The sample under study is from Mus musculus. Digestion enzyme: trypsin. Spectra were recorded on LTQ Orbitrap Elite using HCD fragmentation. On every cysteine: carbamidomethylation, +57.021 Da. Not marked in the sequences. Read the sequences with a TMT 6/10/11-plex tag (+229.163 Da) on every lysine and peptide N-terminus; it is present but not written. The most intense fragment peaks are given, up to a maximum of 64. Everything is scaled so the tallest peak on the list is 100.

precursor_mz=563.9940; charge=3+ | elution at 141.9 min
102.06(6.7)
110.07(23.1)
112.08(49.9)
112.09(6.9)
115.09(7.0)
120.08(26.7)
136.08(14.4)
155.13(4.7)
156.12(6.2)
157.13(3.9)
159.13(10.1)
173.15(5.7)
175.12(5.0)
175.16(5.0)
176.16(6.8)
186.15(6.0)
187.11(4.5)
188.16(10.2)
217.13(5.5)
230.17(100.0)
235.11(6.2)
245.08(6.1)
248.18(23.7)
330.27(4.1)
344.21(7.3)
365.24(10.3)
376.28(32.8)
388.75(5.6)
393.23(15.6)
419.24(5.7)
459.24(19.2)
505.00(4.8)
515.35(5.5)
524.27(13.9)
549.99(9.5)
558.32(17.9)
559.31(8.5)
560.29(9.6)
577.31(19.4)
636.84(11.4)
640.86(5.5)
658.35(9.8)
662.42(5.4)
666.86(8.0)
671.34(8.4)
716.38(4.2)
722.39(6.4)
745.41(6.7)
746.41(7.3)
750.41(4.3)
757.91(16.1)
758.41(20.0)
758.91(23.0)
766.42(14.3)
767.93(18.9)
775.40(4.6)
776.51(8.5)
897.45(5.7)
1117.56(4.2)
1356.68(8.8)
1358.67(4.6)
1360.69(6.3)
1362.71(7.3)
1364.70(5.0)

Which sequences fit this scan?
YMFSRPFRK
P(correct): 98%

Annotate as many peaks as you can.
112.09 = imm. R-NH3, 120.08 = imm. F, 136.08 = imm. Y, 230.17 = tag ion, 365.24 = a_1, 376.28 = y_1, 388.75 = y_4++, 393.23 = b_1, 515.35 = y_2-NH3, 524.27 = b_2, 558.32 = p-NH3+++, 640.86 = y_8-NH3++, 662.42 = y_3-NH3, 671.34 = b_3, 776.51 = y_4, 897.45 = b_5-NH3

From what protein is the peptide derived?
Large ribosomal subunit protein eL21 (Rpl21, O09167), residues 13 to 21.

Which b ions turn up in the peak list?
b1, b2 and b3.

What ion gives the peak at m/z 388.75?
m/z 388.75 is y_4++: the last 4 residues (PFRK), charge 2+.

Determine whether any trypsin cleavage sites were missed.
1, on the C-terminal side of R8.